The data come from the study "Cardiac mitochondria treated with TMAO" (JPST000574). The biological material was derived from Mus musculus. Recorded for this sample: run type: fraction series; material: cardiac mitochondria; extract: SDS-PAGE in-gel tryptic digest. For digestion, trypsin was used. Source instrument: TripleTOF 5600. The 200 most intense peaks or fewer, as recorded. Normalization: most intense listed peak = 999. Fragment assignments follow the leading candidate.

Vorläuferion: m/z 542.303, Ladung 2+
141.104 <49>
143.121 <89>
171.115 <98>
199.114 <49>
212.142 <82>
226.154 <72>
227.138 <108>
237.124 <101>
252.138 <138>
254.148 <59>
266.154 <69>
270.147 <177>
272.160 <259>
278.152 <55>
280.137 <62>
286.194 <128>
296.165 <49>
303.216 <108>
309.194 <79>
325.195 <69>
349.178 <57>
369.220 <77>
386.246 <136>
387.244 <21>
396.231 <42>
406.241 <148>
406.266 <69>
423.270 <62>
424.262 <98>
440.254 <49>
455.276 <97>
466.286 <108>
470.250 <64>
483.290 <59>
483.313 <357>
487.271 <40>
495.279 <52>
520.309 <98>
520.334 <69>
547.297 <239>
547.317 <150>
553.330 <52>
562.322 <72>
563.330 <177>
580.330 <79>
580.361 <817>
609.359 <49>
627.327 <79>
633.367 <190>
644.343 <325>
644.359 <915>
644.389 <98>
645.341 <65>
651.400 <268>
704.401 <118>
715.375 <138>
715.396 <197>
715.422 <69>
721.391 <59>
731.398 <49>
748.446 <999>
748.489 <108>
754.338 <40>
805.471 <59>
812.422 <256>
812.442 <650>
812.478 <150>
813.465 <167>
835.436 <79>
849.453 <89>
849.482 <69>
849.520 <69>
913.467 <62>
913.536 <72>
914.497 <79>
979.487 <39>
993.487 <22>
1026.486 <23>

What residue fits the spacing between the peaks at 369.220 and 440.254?
With a residue mass of 71.037, alanine (A) matches the gap of 71.034.

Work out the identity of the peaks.
y(2) +KR: 303.216
y(4) +PM[Oxidation]: 547.297
y(5) +P: 644.359
y(6) +A: 715.396
y(7) +P: 812.442
b(2) +AV: 171.115
b(3) +T: 272.160
b(4) +P: 369.220
b(5) +A: 440.254
y(2)-17: 286.194
y(5)-64: 580.361
y(5)-17: 627.327
y(6)-64: 651.400
y(7)-64: 748.446
b(3)-18: 254.148
a(2): 143.121
int. TPA-18: 252.138
int. PAP: 266.154
int. TPA: 270.147

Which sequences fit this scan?
AVTPAPPM[Oxidation]KR
P(correct): 0.99

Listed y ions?
y2, y4, y5, y6 and y7.

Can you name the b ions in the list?
b2, b3, b4 and b5.

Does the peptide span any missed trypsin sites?
1 found, after K9.

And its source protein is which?
NADH dehydrogenase [ubiquinone] 1 alpha subcomplex subunit 7 (Ndufa7, Q9Z1P6), residues 94 to 103.